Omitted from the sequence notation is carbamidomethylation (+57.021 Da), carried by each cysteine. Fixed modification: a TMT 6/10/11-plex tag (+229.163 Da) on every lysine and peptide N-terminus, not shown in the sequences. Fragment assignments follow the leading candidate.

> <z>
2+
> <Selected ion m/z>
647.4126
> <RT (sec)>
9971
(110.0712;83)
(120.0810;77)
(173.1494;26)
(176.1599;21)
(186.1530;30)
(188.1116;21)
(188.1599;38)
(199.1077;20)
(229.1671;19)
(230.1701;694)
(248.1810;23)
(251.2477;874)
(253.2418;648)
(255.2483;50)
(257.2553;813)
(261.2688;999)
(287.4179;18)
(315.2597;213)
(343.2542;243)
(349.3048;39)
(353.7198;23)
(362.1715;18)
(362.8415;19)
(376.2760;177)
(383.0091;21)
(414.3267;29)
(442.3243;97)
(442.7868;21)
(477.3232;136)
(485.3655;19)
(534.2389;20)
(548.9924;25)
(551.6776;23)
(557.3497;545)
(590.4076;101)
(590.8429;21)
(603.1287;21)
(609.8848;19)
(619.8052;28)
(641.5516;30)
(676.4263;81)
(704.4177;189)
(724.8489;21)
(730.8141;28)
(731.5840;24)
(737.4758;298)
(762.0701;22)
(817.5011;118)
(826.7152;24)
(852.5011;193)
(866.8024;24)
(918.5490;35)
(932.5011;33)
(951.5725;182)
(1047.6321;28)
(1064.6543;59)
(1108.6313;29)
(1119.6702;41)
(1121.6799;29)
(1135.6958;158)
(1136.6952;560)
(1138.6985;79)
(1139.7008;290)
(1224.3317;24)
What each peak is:
ion	m/z
y1	376.2760
y2	477.3232
y3	590.4076
y4	737.4758
y5	852.5011
y6	951.5725
b1	343.2542
b2	442.3243
b3	557.3497
b4	704.4177
b5	817.5011
b6	918.5490
a1	315.2597
a2	414.3267
a4	676.4263
internal-VDF	362.1715
immonium F	120.0810
cleaved tag	230.1701
Candidate: LVDFLTK
Probability: 0.99
Close rivals: none found
Mods: only the fixed ones | Mass error: -0.2 ppm | Explained intensity: 38% | Cleavages seen: 6 of 6 | Protein: Calcium binding protein 39 (MGAL_10B079328, A0A8B6E768) | Residues: 301-307 | Observed mass: 1292.811 Da

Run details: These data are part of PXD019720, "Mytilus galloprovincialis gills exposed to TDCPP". Taxonomy: Mytilus galloprovincialis. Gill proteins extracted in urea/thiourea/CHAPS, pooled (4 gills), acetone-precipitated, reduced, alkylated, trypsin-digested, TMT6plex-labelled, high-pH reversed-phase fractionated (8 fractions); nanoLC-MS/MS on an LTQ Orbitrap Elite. Recorded for this sample: run type: fraction series; material: gills; mixed conditions: control, solvent control (acetone) and TDCPP 10 µg/L at 7 and 28 days; extract: high pH reversed-phase peptide fraction; fraction: fraction 7. The peptides come from proteins digested with trypsin. Data acquired on LTQ Orbitrap Elite.